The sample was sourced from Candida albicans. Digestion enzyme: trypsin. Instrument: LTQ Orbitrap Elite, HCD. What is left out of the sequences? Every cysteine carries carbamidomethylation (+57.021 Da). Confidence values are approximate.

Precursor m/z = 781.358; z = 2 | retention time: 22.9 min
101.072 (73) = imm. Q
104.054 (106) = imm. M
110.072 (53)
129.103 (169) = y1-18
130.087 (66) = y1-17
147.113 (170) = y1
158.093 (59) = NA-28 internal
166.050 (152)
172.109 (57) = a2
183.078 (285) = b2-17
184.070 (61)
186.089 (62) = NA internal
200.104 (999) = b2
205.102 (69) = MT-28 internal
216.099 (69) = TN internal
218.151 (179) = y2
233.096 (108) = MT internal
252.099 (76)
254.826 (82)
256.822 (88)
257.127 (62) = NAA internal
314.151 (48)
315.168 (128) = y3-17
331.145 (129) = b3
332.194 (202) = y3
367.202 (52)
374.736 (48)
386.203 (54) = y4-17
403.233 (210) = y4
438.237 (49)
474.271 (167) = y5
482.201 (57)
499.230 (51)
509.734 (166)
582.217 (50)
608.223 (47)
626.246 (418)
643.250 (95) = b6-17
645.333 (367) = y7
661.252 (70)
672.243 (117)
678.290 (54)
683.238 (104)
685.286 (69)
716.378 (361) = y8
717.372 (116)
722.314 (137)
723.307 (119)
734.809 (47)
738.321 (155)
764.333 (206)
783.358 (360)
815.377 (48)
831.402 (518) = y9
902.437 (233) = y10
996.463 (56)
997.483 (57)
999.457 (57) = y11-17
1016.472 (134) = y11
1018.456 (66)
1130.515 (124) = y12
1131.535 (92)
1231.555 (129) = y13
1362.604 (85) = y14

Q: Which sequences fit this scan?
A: AQMTNNAN(deam)AGNAANAK
Confidence in the match: high, 99%